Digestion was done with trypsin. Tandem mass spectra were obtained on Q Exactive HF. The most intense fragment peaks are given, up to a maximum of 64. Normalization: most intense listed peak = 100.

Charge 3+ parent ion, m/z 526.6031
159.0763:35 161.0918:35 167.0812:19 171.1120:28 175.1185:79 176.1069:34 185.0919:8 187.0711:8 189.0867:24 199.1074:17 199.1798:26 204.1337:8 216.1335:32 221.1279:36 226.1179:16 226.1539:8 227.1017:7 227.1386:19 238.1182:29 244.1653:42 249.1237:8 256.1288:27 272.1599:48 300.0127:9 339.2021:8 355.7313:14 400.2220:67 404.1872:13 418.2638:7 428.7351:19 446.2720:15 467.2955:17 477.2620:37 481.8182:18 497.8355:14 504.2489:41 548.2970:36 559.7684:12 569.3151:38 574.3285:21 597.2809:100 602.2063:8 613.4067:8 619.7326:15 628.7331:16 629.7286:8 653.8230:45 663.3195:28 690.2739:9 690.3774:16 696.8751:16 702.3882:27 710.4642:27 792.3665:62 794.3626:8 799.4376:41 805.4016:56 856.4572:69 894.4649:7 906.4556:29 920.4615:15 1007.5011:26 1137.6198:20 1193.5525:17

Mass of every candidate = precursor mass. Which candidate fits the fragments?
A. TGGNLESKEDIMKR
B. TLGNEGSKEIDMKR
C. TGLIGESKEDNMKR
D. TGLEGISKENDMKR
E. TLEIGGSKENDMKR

C fits best.

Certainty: confident
Annotated peaks: 159.08 is b2; 175.12 is y1; 244.17 is a3; 272.16 is b3; 504.25 is y8++; 548.30 is y4; 559.77 is y9-H2O++; 597.28 is y10++; 653.82 is y11++; 663.32 is y5; 792.37 is y6; 920.46 is y7; 1007.50 is y8; 1193.55 is y10